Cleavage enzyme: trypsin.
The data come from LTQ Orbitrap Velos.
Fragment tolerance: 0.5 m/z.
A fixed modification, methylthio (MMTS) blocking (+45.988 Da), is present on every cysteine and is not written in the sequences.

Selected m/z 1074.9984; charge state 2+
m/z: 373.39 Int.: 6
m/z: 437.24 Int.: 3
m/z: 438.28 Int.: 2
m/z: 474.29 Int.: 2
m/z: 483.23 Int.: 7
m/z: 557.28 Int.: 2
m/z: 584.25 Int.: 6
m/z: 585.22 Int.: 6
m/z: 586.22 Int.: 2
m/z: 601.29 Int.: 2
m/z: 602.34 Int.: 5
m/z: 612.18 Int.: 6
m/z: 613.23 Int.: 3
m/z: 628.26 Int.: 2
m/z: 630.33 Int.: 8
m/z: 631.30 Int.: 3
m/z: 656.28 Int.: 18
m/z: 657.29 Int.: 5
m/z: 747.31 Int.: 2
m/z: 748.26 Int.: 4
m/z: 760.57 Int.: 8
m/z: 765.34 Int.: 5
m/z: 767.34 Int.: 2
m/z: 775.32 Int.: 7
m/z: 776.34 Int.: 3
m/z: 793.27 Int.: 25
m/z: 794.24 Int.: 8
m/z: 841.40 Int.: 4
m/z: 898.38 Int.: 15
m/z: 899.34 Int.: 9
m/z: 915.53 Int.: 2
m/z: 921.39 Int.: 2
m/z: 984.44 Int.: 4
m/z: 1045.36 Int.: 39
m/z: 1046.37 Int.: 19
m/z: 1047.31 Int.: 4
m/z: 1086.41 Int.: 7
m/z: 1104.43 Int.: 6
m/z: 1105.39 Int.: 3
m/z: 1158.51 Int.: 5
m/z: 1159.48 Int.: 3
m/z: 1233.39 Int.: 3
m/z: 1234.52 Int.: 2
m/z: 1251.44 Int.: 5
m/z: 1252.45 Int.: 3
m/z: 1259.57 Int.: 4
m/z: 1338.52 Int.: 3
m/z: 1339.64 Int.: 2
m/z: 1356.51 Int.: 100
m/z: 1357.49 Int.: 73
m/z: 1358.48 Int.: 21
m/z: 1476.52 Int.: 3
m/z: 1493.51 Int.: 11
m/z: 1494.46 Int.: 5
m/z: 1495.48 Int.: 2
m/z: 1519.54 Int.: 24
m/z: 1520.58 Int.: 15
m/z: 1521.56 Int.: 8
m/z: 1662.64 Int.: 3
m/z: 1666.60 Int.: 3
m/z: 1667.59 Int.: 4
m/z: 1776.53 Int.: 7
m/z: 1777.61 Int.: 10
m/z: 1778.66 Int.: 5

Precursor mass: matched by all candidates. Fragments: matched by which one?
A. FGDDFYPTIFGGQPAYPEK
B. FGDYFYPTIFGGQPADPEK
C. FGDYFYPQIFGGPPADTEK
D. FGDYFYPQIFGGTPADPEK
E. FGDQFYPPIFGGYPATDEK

Which one? B, FGDYFYPTIFGGQPADPEK.

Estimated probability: 0.99
Peak labels:
483.23: b4
602.34: a5
612.18: b5-H2O
613.23: b5-H2O isotope
656.28: y6
657.29: y6 isotope
765.34: a6
767.34: y7-NH3
775.32: b6-H2O
776.34: b6-H2O isotope
793.27: b6
794.24: b6 isotope
841.40: y8
898.38: y9
899.34: y9 isotope
915.53: y16++
1045.36: y10
1046.37: y10 isotope
1086.41: b9-H2O
1104.43: b9
1105.39: b9 isotope
1158.51: y11
1159.48: y11 isotope
1233.39: b10-H2O
1234.52: b10-H2O isotope
1251.44: b10
1252.45: b10 isotope
1259.57: y12
1338.52: y13-H2O
1356.51: y13
1357.49: y13 isotope
1476.52: b13-NH3
1493.51: b13
1494.46: b13 isotope
1519.54: y14
1520.58: y14 isotope